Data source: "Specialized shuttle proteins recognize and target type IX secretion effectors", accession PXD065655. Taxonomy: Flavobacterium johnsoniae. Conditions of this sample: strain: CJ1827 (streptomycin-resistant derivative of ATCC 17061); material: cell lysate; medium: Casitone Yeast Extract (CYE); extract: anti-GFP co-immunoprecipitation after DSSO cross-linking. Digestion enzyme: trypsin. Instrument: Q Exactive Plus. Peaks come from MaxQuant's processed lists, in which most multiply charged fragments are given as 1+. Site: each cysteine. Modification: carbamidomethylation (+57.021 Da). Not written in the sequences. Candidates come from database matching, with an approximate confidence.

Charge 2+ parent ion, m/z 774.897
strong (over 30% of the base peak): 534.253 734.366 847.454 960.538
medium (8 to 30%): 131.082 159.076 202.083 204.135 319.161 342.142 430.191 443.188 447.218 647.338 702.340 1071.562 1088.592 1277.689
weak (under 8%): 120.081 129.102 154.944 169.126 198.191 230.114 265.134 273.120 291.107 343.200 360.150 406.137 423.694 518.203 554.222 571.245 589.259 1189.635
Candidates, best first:
- SANSTQIISISQDGK (confident)
Theoretical neutral mass: 1547.7791 Da | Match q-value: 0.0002 | Source protein: DUF1579 domain-containing protein (SAMN05444388_11471, A0A1M5UNX9) | Organism: Flavobacterium johnsoniae | Measured neutral mass: 1547.779 Da
Ions assigned:
- 204.135: y2
- 319.161: y3
- 447.218: y4
- 534.253: y5
- 647.338: y6
- 734.366: y7
- 847.454: y8
- 960.538: y9
- 1088.592: y10
- 1189.635: y11
- 159.076: b2
- 273.120: b3
- 360.150: b4
- 589.259: b6
- 702.340: b7
- 129.102: y1-H2O
- 430.191: y4-NH3
- 1071.562: y10-NH3
- 342.142: b4-H2O
- 443.188: b5-H2O
- 571.245: b6-H2O
- 131.082: a2
- 202.083: int NS
- 230.114: int TQ
- 343.200: int TQI